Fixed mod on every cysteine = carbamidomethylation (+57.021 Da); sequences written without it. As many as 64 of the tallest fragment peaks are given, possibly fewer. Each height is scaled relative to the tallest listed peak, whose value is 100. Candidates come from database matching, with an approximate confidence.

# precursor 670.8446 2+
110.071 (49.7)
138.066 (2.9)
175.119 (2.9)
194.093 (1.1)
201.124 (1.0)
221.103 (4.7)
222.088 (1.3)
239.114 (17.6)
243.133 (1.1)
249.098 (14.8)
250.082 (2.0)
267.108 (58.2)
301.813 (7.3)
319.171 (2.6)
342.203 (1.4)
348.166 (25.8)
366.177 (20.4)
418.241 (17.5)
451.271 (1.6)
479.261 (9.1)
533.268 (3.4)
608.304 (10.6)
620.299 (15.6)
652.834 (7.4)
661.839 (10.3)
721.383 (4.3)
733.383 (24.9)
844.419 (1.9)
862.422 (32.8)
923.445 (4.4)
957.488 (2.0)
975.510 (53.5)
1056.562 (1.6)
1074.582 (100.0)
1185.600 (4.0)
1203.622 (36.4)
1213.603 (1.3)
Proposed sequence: HEVLEISDVSGR (confidence 99%)
Modifications: none
Chemical formula: C56H93N17O21
Calculated monoisotopic mass: 1339.6732 Da
Matched intensity: 94%
Bond coverage: 10 of 11
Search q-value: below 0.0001
Order not shown by the fragments: S10-G11
Ions assigned:
immonium H: 110.07
y1+: 175.12
int(IS): 201.12
a2+: 239.11
int(LE): 243.13
b2-H2O+: 249.10
b2+: 267.11
y3+: 319.17
int(EVL): 342.20
b3-H2O+: 348.17
b3+: 366.18
y4+: 418.24
b4+: 479.26
y5+: 533.27
b5+: 608.30
y6+: 620.30
parent-H2O++: 661.84
b6+: 721.38
y7+: 733.38
y8-H2O+: 844.42
y8+: 862.42
b8+: 923.45
y9+: 975.51
y10-H2O+: 1056.56
y10+: 1074.58
y11-H2O+: 1185.60
y11+: 1203.62

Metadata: The sample comes from Sordaria macrospora. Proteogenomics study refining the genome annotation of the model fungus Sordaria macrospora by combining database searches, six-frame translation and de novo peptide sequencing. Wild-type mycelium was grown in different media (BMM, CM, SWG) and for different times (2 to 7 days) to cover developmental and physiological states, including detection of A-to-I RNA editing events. Sample details: strain: R19027 (wild type); genotype: wild type; genome: PRJNA391581; material: mycelium; time: 7 days; medium: BMM liquid medium; method: trypsin digestion, pH 8. Proteins were cut into peptides with trypsin.